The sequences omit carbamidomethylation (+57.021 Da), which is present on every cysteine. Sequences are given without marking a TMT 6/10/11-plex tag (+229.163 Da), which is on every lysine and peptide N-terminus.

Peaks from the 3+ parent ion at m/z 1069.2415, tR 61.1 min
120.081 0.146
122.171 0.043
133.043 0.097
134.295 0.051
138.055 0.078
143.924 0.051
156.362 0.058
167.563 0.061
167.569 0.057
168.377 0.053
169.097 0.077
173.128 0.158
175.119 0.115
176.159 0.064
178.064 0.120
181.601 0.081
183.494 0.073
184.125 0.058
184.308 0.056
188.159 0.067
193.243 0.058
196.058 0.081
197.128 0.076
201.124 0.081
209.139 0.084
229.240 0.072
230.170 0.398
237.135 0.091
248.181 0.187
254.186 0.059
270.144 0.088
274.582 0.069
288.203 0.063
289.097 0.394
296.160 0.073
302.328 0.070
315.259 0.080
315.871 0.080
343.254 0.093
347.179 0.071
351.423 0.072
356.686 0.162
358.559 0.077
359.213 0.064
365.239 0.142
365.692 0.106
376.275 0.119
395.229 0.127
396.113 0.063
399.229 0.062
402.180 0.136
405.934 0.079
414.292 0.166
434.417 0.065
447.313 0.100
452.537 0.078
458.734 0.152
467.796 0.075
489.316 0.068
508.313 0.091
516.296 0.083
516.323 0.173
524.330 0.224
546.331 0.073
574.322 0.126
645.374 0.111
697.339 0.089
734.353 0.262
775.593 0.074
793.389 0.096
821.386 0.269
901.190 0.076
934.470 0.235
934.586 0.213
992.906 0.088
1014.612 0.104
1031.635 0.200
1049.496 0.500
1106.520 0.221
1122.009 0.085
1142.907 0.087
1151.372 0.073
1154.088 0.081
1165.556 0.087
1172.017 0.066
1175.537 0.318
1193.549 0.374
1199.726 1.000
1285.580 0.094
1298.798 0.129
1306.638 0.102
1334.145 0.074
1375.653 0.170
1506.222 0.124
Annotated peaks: 175.119 -> y1+; 288.203 -> y2+; 524.330 -> y4+; 934.586 -> y8+; 467.796 -> y8++; 1031.635 -> y9+; 516.323 -> y9++; 1199.726 -> y11+; 1298.798 -> y12+; 343.254 -> b1+; 414.292 -> b2+; 574.322 -> b3+; 734.353 -> b4+; 821.386 -> b5+; 934.470 -> b6+; 1049.496 -> b7+; 1106.520 -> b8+; 1193.549 -> b9+; 1306.638 -> b10+; 1014.612 -> y9-NH3+; 1175.537 -> b9-H2O+; 1375.653 -> b11-H2O+; 315.259 -> a1+; 546.331 -> a3+; 793.389 -> a5+; 1165.556 -> a9+; 169.097 -> internal PA; 173.128 -> internal SL-CO; 197.128 -> internal VP; 201.124 -> internal SL; 209.139 -> internal HV-CO; 237.135 -> internal HV; 289.097 -> internal CQ; 296.160 -> internal PPT; 395.229 -> internal PPTV; 402.180 -> internal LCQ; 508.313 -> internal PPTVL; 645.374 -> internal PPTVLH; 133.043 -> Imm-C(cam); 230.170 -> whole tag
Best candidate: LACCSLDGSISLCQLVPAPPTVLHVLR 0.99
PTMs: only the fixed ones
Chemical formula: C137[13C]4H238N37[15N]O40S3
Theoretical neutral mass: 3204.7024 Da
Mass error: +0.1 ppm
Cleavages seen: 17 of 26
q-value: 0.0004
Protein's organism: Rattus norvegicus
Residues whose order the peaks leave open: S11-L15, P17-A18, P20-L23, H24-V25

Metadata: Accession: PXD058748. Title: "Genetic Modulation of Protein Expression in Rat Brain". Source species: Rattus norvegicus. Conditions of this sample: material: whole brain. Digest: trypsin. Instrument used: Orbitrap Fusion. Fragmentation used: HCD.